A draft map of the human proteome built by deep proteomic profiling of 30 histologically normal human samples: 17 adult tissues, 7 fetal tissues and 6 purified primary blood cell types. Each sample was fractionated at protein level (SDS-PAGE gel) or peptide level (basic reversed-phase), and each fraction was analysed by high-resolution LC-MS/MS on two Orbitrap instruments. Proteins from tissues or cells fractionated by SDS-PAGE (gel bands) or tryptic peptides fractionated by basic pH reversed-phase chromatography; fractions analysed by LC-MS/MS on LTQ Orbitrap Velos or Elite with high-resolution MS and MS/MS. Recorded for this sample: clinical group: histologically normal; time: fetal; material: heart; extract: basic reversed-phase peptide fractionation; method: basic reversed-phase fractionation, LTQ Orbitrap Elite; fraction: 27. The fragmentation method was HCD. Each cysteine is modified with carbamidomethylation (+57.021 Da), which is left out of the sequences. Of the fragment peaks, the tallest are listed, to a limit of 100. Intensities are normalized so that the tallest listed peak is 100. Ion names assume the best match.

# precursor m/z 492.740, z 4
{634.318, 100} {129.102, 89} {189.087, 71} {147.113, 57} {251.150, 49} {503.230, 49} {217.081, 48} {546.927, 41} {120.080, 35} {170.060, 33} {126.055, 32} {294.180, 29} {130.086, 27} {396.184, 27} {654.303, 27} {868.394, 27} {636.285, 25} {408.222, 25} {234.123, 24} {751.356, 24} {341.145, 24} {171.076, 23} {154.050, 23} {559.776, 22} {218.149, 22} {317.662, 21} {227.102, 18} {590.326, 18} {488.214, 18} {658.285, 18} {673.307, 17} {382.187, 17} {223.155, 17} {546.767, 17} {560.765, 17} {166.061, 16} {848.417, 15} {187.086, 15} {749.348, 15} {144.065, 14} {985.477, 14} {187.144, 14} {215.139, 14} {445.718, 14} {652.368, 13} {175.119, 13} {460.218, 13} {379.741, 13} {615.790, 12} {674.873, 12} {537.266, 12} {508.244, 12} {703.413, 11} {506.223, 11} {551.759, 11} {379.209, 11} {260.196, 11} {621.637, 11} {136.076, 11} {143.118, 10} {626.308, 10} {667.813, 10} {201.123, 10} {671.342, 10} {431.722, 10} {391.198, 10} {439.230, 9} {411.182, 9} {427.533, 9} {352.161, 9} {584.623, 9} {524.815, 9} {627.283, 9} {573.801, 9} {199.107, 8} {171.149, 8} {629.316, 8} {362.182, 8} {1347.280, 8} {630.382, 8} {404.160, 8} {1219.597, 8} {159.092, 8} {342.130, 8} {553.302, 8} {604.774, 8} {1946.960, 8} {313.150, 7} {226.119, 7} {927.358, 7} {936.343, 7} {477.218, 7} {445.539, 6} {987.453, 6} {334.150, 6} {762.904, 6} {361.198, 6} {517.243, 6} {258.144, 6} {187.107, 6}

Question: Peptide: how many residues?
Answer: Residues: 16.

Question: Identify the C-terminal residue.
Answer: Lysine (K)

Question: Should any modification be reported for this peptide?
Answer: Modifications to report: none.

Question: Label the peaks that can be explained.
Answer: 634.318 -> y5 | 129.102 -> y1-H2O | 189.087 -> a2 | 147.113 -> y1 | 217.081 -> b2 | 546.927 -> y13^3 | 120.080 -> immonium F | 294.180 -> y2 | 130.086 -> y1-NH3 | 408.222 -> y3 | 751.356 -> y12^2 | 341.145 -> int(PEN) | 317.662 -> y5^2 | 488.214 -> int(PENF) | 560.765 -> b9^2 | 848.417 -> y7 | 749.348 -> y6 | 985.477 -> y8 | 537.266 -> y4 | 551.759 -> b9-H2O^2 | 667.813 -> b11^2 | 671.342 -> y11^2 | 391.198 -> y3-NH3 | 411.182 -> int(LHC) | 352.161 -> int(HVD) | 584.623 -> y14^3 | 404.160 -> int(CDK) | 1219.597 -> b10 | 342.130 -> int(DPE) | 445.539 -> b11^3 | 517.243 -> int(CDKL)

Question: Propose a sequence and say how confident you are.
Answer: SELHCDKLHVDPENFK
Confidence: 0.99
Alternatives: -

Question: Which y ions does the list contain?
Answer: y1, y2, y3, y4, y5, y6, y7, y8, y11, y12, y13 and y14.

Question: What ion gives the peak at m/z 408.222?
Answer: Peak at m/z 408.222, assigned y3: the last 3 residues (NFK), charge 1+.

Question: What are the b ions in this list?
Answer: b2, b9, b10 and b11.

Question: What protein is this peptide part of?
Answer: Hemoglobin subunit gamma-2 (HBG2, P69892), residues 90 to 105; it is shared, with other genes numbering 2.